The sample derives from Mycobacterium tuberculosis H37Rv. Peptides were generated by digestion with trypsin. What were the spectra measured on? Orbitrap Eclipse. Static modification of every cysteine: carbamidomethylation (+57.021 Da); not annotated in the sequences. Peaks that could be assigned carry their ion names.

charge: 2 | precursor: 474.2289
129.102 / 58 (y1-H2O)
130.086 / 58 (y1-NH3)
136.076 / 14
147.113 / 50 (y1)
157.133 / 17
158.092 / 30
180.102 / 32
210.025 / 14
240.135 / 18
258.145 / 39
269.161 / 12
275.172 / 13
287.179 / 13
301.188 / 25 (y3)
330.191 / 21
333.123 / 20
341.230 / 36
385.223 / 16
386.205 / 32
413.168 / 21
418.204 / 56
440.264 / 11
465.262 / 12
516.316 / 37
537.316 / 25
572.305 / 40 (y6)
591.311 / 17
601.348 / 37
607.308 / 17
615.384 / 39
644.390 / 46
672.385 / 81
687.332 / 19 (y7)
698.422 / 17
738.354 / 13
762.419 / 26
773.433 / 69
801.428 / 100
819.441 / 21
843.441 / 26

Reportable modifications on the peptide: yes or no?
Yes. On the peptide: oxidation on M2.

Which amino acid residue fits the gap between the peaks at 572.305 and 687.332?
Spacing 115.027 -> aspartate (D), residue mass 115.027.

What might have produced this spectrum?
LM(+15.99)DPSSPGK
Posterior probability: 99%
Other contenders: none in contention
Likely co-fragmented peptide: NAM(+15.99)VLQQK [z=2] - y2 275.172, b3 333.123, y4 516.316, y5 615.384, y6 762.419